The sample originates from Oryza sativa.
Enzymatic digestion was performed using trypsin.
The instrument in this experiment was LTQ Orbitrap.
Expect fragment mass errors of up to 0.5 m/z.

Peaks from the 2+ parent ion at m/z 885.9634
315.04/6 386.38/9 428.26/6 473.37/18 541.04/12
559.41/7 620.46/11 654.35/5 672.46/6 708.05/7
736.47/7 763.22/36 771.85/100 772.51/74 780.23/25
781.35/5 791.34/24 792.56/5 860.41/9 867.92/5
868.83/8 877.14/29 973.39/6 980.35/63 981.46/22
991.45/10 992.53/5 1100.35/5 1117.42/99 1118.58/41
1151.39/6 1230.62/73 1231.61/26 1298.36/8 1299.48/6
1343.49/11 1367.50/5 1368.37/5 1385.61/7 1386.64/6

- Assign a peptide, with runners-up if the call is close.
  LDAGAIIHSLC(+57.02)FSPNR
Assignment confidence: very strong

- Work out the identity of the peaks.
  y14²⁺ (771.85), y9 (1117.42), y10 (1230.62), y8 (980.35), y9 isotope (1118.58), precursor-H2O²⁺ (877.14), y10 isotope (1231.61), y6 (780.23), b8 (791.34), y8 isotope (981.46), y4 (473.37), b6 (541.04), y11 (1343.49), y5 (620.46), b10 (991.45), y3 (386.38), b9-H2O (860.41), b12 (1298.36), b13 (1385.61), y13²⁺ (736.47), y9²⁺ (559.41), y12²⁺ (708.05), b11 (1151.39), b13 isotope (1386.64), b10-H2O (973.39), b5 (428.26), b12 isotope (1299.48), y11²⁺ (672.46), y9-NH3 (1100.35), y6 isotope (781.35), b7 (654.35), b10 isotope (992.53), b13-H2O (1367.50)

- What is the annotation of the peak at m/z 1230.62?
  Peak m/z 1230.62 -> y10: the last 10 residues (IHSLCFSPNR), charge 1+.

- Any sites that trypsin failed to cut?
  No, none.

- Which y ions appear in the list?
  y3, y4, y5, y6, y8, y9, y10, y11, y12, y13 and y14.

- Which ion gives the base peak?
  You are looking at y14²⁺ at m/z 771.85, which corresponds to the last 14 residues (AGAIIHSLCFSPNR), charge 2+.